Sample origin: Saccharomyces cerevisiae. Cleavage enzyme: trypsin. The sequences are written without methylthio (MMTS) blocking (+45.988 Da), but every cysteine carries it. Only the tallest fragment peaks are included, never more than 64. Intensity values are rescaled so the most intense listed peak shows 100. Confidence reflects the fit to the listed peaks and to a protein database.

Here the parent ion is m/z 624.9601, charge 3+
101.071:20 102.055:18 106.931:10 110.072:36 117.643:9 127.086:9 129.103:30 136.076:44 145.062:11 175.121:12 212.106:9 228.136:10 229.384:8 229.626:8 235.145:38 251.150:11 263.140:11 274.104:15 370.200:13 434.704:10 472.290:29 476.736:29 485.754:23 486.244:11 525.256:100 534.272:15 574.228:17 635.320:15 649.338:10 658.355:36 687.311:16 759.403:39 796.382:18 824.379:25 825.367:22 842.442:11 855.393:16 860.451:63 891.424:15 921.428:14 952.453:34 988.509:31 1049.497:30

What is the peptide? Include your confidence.
1. SGEYHLHPPGYTTNGSR (near certain)

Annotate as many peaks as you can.
175.121 is y1, 534.272 is y5, 635.320 is y6, 855.393 is y8, 952.453 is y9, 476.736 is y9 2+, 1049.497 is y10, 525.256 is y10 2+, 145.062 is b2, 274.104 is b3, 574.228 is b5, 687.311 is b6, 824.379 is b7, 921.428 is b8, 796.382 is a7, 251.150 is internal HL, 102.055 is imm E, 110.072 is imm H, 136.076 is imm Y
Apparently also in the isolation window: VYQTTGEPLSR, 2+, precursor 625.82. Ions: 263.140 is b2, 472.290 is y4, 658.355 is y6, 759.403 is y7, 860.451 is y8, 988.509 is y9